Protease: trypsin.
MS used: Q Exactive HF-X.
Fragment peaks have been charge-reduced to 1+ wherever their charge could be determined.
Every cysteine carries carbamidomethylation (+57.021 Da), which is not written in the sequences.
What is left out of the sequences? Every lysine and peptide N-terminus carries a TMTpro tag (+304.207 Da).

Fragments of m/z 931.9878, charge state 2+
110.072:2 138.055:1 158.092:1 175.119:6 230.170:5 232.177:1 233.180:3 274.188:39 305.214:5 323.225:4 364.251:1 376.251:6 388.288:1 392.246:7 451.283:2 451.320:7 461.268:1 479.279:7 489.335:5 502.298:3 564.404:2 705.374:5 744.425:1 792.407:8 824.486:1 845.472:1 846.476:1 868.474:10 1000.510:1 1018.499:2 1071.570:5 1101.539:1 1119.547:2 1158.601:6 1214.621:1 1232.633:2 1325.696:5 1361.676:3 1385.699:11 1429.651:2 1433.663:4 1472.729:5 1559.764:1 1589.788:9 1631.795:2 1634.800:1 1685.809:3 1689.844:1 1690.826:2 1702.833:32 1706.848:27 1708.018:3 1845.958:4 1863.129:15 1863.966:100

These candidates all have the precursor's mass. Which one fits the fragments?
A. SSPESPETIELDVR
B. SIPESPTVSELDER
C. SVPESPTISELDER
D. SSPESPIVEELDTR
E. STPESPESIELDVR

A, sequence SSPESPETIELDVR. Count the b and y ions that match: 16 for A, 2 for B, 2 for C, 7 for D and 9 for E.

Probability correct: 99%
Peak labels: 158.092 y1-17, 175.119 y1, 274.188 y2, 305.214 whole tag, 364.251 a1, 392.246 b1, 451.283 a2, 461.268 b2-18, 479.279 b2, 502.298 y4, 705.374 b4, 744.425 y6, 792.407 b5, 845.472 y7, 1018.499 b7, 1071.570 y9, 1101.539 b8-18, 1119.547 b8, 1158.601 y10, 1214.621 b9-18, 1232.633 b9, 1361.676 b10, 1589.788 b12